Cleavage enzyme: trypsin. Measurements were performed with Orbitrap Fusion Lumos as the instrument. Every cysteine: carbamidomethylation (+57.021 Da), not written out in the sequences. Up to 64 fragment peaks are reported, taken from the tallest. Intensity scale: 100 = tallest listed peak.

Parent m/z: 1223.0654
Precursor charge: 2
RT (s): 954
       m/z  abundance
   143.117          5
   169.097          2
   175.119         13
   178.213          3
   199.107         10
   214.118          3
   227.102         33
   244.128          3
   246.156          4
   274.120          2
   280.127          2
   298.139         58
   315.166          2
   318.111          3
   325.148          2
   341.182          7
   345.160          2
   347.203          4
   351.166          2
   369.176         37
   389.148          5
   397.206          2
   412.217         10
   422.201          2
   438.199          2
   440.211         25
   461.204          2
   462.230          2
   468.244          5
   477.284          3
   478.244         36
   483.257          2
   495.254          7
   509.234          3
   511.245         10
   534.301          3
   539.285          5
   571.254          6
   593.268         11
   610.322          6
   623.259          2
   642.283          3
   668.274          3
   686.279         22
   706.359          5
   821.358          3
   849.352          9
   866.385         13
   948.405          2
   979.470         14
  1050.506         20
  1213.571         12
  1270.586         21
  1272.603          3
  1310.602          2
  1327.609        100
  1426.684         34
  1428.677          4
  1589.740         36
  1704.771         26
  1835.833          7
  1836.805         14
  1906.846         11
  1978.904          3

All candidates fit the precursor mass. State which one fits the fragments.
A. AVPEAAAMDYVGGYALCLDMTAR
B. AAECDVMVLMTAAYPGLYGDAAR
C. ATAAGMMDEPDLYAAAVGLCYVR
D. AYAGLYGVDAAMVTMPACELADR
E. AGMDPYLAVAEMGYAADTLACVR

The peptide is AVPEAAAMDYVGGYALCLDMTAR (A).

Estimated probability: 99%
Identified fragments:
- 175.12: y1
- 246.16: y2
- 347.20: y3
- 478.24: y4
- 593.27: y5
- 706.36: y6
- 866.39: y7
- 979.47: y8
- 1050.51: y9
- 1213.57: y10
- 1270.59: y11
- 1327.61: y12
- 1426.68: y13
- 1589.74: y14
- 1704.77: y15
- 1906.85: y17
- 397.21: b4
- 468.24: b5
- 539.29: b6
- 610.32: b7
- 849.35: y7-NH3
- 143.12: a2
- 199.11: internal PE-CO
- 214.12: internal AAA
- 227.10: internal PE
- 274.12: internal LC
- 280.13: internal PEA-H2O
- 298.14: internal PEA
- 318.11: internal AMD
- 345.16: internal ALC
- 369.18: internal PEAA
- 389.15: internal CLD
- 440.21: internal PEAAA
- 461.20: internal LDMT
- 571.25: internal PEAAAM